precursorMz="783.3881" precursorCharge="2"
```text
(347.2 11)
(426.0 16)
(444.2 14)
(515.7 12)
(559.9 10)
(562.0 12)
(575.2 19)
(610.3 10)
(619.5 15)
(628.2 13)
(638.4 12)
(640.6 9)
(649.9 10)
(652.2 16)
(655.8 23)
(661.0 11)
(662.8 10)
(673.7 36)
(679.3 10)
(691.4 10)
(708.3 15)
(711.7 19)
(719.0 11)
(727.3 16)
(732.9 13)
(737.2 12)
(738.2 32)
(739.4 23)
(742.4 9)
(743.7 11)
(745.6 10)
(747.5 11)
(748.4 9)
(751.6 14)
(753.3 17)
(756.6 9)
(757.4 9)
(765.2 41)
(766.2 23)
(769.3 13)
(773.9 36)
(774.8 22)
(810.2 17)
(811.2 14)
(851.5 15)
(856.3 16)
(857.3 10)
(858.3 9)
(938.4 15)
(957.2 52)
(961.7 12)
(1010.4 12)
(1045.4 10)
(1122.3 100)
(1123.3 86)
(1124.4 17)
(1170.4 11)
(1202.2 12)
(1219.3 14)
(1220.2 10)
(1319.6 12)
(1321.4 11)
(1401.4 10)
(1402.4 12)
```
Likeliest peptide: [Acetyl]-AESNPSSIYDITVK
Confidence: 99%
Monoisotopic mass: 1564.7621 Da
Protein: Glutathione peroxidase (KP509_01G088500, A0A8T2VMR5)
Residues: 2-15
Organism: Ceratopteris richardii
Fragment annotation:
```text
(347.2 11) y3
(426.0 16) b4-H2O
(444.2 14) b4
(515.7 12) n/a
(559.9 10) n/a
(562.0 12) n/a
(575.2 19) y5
(610.3 10) n/a
(619.5 15) n/a
(628.2 13) b6
(638.4 12) n/a
(640.6 9) n/a
(649.9 10) n/a
(652.2 16) n/a
(655.8 23) n/a
(661.0 11) n/a
(662.8 10) n/a
(673.7 36) n/a
(679.3 10) n/a
(691.4 10) n/a
(708.3 15) n/a
(711.7 19) n/a
(719.0 11) n/a
(727.3 16) n/a
(732.9 13) n/a
(737.2 12) n/a
(738.2 32) y6
(739.4 23) n/a
(742.4 9) n/a
(743.7 11) n/a
(745.6 10) n/a
(747.5 11) n/a
(748.4 9) n/a
(751.6 14) n/a
(753.3 17) n/a
(756.6 9) n/a
(757.4 9) n/a
(765.2 41) n/a
(766.2 23) n/a
(769.3 13) n/a
(773.9 36) p-H2O²⁺
(774.8 22) n/a
(810.2 17) b8-H2O
(811.2 14) n/a
(851.5 15) y7
(856.3 16) n/a
(857.3 10) n/a
(858.3 9) n/a
(938.4 15) y8
(957.2 52) n/a
(961.7 12) n/a
(1010.4 12) n/a
(1045.4 10) n/a
(1122.3 100) y10
(1123.3 86) y10+i
(1124.4 17) n/a
(1170.4 11) n/a
(1202.2 12) n/a
(1219.3 14) b11
(1220.2 10) b11+i
(1319.6 12) n/a
(1321.4 11) n/a
(1401.4 10) b13-H2O
(1402.4 12) b13-NH3
```

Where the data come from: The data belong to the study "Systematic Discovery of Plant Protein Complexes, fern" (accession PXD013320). The sample was sourced from Ceratopteris richardii. Sample details: run type: fraction series; material: frond extract; extract: native extract, size exclusion chromatography. Proteolysis: trypsin. The spectra were recorded on Orbitrap Fusion. Expect fragment mass errors of up to 0.5 m/z.